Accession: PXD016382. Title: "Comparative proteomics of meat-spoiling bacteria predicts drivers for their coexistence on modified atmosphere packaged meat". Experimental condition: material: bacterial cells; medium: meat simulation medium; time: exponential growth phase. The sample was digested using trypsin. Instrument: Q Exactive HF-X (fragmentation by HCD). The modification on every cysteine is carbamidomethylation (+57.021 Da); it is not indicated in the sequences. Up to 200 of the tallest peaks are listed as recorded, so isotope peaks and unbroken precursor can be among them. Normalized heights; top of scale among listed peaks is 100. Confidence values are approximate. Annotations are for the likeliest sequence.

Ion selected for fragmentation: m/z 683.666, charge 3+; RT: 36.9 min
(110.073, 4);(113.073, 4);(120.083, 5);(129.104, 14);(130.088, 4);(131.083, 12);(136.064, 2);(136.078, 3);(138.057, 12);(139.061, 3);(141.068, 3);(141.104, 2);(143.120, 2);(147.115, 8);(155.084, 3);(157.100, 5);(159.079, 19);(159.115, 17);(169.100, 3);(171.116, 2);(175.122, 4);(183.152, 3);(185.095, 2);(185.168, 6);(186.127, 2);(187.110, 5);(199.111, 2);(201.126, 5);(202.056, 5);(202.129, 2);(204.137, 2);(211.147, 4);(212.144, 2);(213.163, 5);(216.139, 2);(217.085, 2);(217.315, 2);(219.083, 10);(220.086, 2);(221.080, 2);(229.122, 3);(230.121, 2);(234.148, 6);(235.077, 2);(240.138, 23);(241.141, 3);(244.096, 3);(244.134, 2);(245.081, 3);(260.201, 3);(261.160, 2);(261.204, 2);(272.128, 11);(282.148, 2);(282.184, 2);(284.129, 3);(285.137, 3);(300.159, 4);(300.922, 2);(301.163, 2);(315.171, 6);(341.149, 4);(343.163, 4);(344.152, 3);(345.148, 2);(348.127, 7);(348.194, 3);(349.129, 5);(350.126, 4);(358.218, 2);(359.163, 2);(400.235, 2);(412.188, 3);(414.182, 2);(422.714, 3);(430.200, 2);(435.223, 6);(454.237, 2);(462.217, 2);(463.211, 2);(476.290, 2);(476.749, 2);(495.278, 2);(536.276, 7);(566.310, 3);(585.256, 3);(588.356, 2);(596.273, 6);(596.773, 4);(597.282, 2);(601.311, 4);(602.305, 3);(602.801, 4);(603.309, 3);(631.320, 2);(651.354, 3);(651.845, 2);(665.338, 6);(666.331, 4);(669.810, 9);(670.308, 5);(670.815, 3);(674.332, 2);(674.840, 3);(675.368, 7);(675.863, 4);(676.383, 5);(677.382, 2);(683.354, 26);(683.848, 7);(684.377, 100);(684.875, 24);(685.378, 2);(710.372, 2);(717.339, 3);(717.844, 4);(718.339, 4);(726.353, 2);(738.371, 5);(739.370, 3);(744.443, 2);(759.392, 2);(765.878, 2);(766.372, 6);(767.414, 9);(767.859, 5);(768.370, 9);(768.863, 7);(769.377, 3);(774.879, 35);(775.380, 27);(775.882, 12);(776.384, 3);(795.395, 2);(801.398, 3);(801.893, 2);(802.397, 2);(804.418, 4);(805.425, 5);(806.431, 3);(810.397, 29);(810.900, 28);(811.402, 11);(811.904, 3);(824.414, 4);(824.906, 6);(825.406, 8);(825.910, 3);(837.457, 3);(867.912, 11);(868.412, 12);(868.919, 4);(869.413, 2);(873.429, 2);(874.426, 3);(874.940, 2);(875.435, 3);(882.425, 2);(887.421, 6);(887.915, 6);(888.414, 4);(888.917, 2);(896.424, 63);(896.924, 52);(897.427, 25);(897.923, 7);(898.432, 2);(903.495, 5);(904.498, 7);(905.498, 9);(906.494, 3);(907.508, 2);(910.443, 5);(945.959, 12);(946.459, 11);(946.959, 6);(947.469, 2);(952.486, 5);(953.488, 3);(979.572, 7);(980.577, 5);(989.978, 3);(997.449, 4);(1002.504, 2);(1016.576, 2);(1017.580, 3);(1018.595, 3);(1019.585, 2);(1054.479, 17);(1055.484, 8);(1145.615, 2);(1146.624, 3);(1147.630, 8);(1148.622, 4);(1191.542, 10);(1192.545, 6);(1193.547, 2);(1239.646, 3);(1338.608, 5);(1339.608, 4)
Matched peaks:
mz,ion
110.073,imm(H)
120.083,imm(F)
129.104,y1-H2O
130.088,y1-NH3
131.083,a2
141.068,b2-H2O
141.104,internal AP-CO
147.115,y1
157.100,internal VG
159.079,b2
159.115,internal SV-CO
169.100,internal AP
183.152,internal PI-CO
187.110,internal SV
211.147,internal PI
216.139,y2-H2O
234.148,y2
240.138,b3-H2O
241.141,b3-H2O isotope
244.096,internal GDA
244.134,internal SVG
272.128,internal VGD
282.184,internal API
284.129,internal DAP
285.137,internal FH
315.171,b4
341.149,internal GDAP
343.163,internal VGDA
348.194,y3
358.218,internal PIF
359.163,internal SVGD
412.188,b5-H2O
430.200,b5
435.223,y4
495.278,internal PIFH
536.276,y5
596.273,y12 2+
596.773,y12 2+ isotope
669.810,y13 2+
670.308,y13 2+ isotope
670.815,y13 2+ 2nd isotope
717.844,y14-NH3 2+
718.339,y14-NH3 2+ isotope
726.353,y14 2+
765.878,y15-H2O 2+
766.372,y7
774.879,y15 2+
775.380,y15 2+ isotope
775.882,y15 2+ 2nd isotope
776.384,y15 2+ 3rd isotope
801.398,y16-H2O 2+
801.893,y16-H2O 2+ isotope
802.397,y16-H2O 2+ 2nd isotope
810.397,y16 2+
810.900,y16 2+ isotope
811.402,y16 2+ 2nd isotope
811.904,y16 2+ 3rd isotope
867.912,y17 2+
868.412,y17 2+ isotope
868.919,y17 2+ 2nd isotope
869.413,y17 2+ 3rd isotope
887.421,y18-H2O 2+
887.915,y18-H2O 2+ isotope
888.414,y18-H2O 2+ 2nd isotope
888.917,y18-H2O 2+ 3rd isotope
896.424,y18 2+
896.924,y18 2+ isotope
897.427,y18 2+ 2nd isotope
897.923,y18 2+ 3rd isotope
945.959,y19 2+
946.459,y19 2+ isotope
946.959,y19 2+ 2nd isotope
947.469,y19 2+ 3rd isotope
997.449,y10
1054.479,y11
1055.484,y11 isotope
1191.542,y12
1192.545,y12 isotope
1193.547,y12 2nd isotope
1338.608,y13
1339.608,y13 isotope
Ranked matches:
- ASVGDAPIFHGSGSTETSNSK [0.99]
Mods: none
Calculated monoisotopic mass: 2047.9447 Da
Bond coverage: 16 of 20
Measured neutral mass: 2047.976 Da